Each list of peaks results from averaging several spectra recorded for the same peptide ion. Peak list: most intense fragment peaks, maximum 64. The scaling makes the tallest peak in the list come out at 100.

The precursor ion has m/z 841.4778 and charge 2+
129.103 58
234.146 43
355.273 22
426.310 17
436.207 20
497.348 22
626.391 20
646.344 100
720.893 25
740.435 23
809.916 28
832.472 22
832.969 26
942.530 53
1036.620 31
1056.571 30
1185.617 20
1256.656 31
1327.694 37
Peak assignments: 234.146 (y2 +SK), 436.207 (y4 +SD), 646.344 (y6 +PL), 942.530 (y9 +PAK), 1056.571 (y10 +N), 1185.617 (y11 +E), 1256.656 (y12 +A), 1327.694 (y13 +A), 720.893 (y14++ +I), 355.273 (b3 +KLI), 426.310 (b4 +A), 497.348 (b5 +A), 626.391 (b6 +E), 740.435 (b7 +N), 1036.620 (b10 +PAK), 129.103 (y1-H2O), 832.472 (prec-H2O++), 832.969 (prec-NH3++)
Top candidate: KLIAAENPAKPLSDSK
Confidence in the match: very strong
PTMs: none
Explained intensity: 95%
Bond coverage: 9 of 15
From protein: RNA polymerase sigma-54 factor (rpoN, P24255)
Position in protein: 426-441
Taxon: Escherichia coli
Residues the ladder does not order: K1-L2, P8-K10, P11-L12, S13-D14, S15-K16

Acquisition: Taxonomy: Escherichia coli. MS2 fragmentation method: HCD.